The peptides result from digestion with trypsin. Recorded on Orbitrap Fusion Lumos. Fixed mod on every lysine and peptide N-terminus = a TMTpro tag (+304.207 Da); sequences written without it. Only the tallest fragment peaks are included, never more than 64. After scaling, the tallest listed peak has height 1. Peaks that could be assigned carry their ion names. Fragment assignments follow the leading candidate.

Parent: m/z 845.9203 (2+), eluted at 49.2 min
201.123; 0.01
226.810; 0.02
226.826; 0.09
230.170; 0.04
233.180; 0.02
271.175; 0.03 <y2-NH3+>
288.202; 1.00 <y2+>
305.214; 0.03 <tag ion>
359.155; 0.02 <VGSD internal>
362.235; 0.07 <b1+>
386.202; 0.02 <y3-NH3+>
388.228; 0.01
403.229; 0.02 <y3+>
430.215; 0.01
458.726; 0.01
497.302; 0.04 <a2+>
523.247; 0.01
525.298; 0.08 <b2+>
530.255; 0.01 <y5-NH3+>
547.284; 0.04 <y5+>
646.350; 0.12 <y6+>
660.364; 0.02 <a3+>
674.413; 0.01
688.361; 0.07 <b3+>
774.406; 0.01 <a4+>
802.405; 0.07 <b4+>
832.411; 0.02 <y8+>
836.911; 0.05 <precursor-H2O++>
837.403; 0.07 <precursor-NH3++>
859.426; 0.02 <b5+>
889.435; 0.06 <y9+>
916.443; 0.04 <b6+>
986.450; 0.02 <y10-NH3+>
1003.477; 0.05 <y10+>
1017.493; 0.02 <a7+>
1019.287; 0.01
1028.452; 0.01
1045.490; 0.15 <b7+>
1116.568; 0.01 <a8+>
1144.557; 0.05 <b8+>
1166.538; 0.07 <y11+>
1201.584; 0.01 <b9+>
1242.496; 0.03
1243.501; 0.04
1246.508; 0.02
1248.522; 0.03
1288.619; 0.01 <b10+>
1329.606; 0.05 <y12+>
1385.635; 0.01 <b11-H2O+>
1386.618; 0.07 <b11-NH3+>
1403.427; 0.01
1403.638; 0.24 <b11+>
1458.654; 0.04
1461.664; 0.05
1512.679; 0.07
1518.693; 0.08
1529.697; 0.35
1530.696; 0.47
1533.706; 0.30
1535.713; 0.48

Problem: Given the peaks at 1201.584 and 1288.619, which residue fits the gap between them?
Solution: gap=87.035; residue=serine (S); residue mass=87.032

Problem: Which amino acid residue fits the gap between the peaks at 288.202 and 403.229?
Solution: gap=115.027; residue=aspartate (D); residue mass=115.027

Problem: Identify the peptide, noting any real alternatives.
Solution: GYYNGGEVGSDIR 99%